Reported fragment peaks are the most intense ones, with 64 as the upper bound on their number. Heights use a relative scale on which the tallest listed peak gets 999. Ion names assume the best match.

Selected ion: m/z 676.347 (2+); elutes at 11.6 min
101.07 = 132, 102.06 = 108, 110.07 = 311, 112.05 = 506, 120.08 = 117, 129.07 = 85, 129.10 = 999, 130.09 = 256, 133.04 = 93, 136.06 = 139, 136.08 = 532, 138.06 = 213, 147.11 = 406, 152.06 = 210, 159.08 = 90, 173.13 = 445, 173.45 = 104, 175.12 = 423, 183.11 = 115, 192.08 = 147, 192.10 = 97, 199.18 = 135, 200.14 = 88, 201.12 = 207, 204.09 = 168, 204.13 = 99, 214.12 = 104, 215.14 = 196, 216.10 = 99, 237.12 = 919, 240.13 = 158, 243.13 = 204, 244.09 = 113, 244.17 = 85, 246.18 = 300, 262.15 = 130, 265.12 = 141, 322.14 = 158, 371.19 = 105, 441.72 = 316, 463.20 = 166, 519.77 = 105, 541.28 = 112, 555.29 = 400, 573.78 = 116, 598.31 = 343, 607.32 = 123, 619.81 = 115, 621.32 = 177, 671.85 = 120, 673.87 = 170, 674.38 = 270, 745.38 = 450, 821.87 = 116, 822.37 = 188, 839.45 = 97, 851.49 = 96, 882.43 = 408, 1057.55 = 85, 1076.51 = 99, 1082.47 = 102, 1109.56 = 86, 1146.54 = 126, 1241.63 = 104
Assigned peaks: 175.12 y1; 541.28 y4; 598.31 y5; 745.38 y6; 882.43 y7; 441.72 y7^2; 519.77 y9^2; 1109.56 y10; 555.29 y10^2; 619.81 y11^2; 243.13 b2; 371.19 b4; 607.32 b6; 215.14 a2; 101.07 imm(Q); 102.06 imm(E); 110.07 imm(H); 120.08 imm(F)
Proposed peptide: LEAGVHFGHQTR (0.99)
Elemental formula: C59H90N20O17 | Explained intensity: 30% | Backbone bonds with an ion: 9 of 11 | Observed mass: 1350.679 Da

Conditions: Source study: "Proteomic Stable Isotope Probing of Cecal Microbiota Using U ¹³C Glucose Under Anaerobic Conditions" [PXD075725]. Recorded for this sample: organism: mouse cecal microbiota; treatment: 100% U-13C glucose labelling; medium: deoxygenated M9 medium with 0.3 g/L sodium thioglycolate; setting: anaerobic incubation. Peptides were produced with trypsin as the protease. Measured on Orbitrap Fusion Lumos (HCD).